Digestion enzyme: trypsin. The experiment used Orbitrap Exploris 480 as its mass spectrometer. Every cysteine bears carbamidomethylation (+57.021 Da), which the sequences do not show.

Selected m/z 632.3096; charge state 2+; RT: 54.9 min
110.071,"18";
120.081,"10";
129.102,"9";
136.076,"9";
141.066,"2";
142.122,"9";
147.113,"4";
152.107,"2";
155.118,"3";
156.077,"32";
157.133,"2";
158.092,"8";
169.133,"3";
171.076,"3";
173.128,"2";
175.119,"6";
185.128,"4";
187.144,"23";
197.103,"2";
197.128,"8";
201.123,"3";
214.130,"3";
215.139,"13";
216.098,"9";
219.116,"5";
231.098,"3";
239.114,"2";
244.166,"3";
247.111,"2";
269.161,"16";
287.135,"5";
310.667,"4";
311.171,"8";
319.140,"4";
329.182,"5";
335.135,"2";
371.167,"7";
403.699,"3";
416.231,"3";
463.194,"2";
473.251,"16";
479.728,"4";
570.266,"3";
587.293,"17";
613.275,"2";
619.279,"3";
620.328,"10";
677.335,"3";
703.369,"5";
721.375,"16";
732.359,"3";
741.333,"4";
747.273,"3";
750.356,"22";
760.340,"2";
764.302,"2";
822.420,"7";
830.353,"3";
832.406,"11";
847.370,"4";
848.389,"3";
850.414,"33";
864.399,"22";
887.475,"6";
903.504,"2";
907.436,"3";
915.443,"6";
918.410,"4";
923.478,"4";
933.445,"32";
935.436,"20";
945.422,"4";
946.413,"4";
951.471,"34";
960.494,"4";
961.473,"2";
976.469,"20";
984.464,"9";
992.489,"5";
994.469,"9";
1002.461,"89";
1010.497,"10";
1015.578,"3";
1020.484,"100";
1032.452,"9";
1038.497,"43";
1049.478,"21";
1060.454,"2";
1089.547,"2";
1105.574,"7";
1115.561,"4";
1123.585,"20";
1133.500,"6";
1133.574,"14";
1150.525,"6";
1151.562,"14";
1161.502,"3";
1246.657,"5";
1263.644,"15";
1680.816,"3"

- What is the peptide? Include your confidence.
  ITNANYNGFLH
Assignment confidence: confident, 99%

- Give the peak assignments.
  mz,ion
156.077,y1
187.144,a2
864.399,y7
750.356,y6
1049.478,y9
935.436,y8
110.071,imm H
587.293,y5
269.161,y2
473.251,y4
215.139,b2
120.081,imm F
1032.452,y9-17
136.076,imm Y
311.171,b3-18
197.128,b2-18
1150.525,y10
1133.500,y10-17
287.135,int TNA
329.182,b3
319.140,int NGF
847.370,y7-17
918.410,y8-17
570.266,y5-17
416.231,y3
848.389,b8
463.194,int NANY
335.135,int YNG

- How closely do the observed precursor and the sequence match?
  The calculated m/z comes out at 632.3095, for an error of +0.2 ppm.

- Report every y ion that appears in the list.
  y1, y2, y3, y4, y5, y6, y7, y8, y9 and y10.

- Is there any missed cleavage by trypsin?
  No, none.

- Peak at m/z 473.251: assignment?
  m/z 473.251 is labelled y4, which refers to the last 4 residues (GFLH), charge 1+.